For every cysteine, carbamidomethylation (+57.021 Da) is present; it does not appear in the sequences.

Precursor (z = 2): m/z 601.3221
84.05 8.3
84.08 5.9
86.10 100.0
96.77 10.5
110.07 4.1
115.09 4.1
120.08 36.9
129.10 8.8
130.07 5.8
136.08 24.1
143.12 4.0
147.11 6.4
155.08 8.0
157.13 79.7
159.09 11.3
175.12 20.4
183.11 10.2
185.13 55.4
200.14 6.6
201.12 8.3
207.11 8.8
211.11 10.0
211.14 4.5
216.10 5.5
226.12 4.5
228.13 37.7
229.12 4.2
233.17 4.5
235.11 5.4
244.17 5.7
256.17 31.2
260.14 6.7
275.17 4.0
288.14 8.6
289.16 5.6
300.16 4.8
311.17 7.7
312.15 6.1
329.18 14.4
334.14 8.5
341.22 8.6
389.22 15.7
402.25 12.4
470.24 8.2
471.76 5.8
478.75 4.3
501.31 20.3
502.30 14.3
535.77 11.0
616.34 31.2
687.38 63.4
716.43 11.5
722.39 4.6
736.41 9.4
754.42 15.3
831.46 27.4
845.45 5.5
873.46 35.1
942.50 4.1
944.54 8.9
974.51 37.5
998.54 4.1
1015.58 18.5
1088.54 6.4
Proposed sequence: INTWADVLNR
ID confidence: low
Runners-up: LNTWADVLNR - low
These differ only by I and L, which have the same mass.
Explained peaks under the best match: {"175.12": "y1", "289.16": "y2", "402.25": "y3", "501.31": "y4", "616.34": "y5", "687.38": "y6", "873.46": "y7", "974.51": "y8", "1088.54": "y9", "228.13": "b2", "329.18": "b3", "478.75": "y8-H2O++", "535.77": "y9-H2O++", "211.11": "b2-NH3", "311.17": "b3-H2O", "312.15": "b3-NH3", "200.14": "a2", "216.10": "internal NT", "260.14": "internal TW-CO", "288.14": "internal TW", "86.10": "immonium L/I", "159.09": "immonium W"}

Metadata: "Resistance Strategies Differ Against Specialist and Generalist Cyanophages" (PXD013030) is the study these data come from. Proteins were cut into peptides with trypsin. Fragmentation: HCD; instrument: Q Exactive.